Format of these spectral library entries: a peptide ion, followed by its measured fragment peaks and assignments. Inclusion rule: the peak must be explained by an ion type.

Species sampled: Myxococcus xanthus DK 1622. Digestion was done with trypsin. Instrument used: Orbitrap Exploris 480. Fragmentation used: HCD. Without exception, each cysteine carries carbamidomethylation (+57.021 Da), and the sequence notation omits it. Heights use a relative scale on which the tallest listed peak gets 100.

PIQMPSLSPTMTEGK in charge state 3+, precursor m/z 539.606
260.106 [5] internal-QM
315.170 [6] y3-H2O
333.177 [7] y3
339.203 [76] b3
382.187 [72] y7++
385.209 [9] internal-PSLS
416.697 [7] y8-H2O++
425.701 [6] y8++
434.225 [29] y4
470.244 [38] b4
565.268 [37] y5
636.314 [65] b6-H2O
648.306 [8] y6-H2O
654.328 [45] b6
666.313 [40] y6
739.421 [5] a7
745.352 [15] y7-H2O
749.401 [11] b7-H2O
763.366 [100] y7
767.412 [15] b7
832.383 [6] y8-H2O
850.400 [31] y8
854.447 [8] b8
963.486 [6] y9
1129.565 [5] y11-H2O
Confidence: near certain

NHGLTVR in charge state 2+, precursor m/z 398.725
252.109 [48] b2
257.161 [2] y2-NH3
274.187 [2] y2
292.103 [4] b3-NH3
309.131 [5] b3
332.698 [2] y6-H2O++
341.703 [53] y6++
375.235 [7] y3
389.719 [3] parent-H2O++
390.212 [61] parent-NH3++
405.187 [3] b4-NH3
488.320 [11] y4
523.261 [2] b5
527.332 [5] y5-H2O
528.318 [3] y5-NH3
545.342 [100] y5
682.400 [2] y6
Confidence: very likely

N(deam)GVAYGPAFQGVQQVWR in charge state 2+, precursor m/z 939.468
272.125 [21] b3
315.167 [13] a4
325.149 [7] b4-H2O
343.161 [31] b4
361.198 [15] y2
460.268 [7] y3
478.232 [16] a5
506.224 [9] b5
545.234 [9] b6-H2O
563.248 [12] b6
588.327 [10] y4
658.352 [30] y11++
660.300 [8] b7
678.343 [8] y12-NH3++
686.862 [15] y12++
716.385 [19] y5
768.396 [14] y13++
872.474 [39] y7
930.476 [14] parent-H2O++
930.966 [11] parent-NH3++
1000.529 [34] y8
1147.596 [29] y9
1315.692 [77] y11
1372.715 [100] y12
1535.768 [31] y13
Confidence: very likely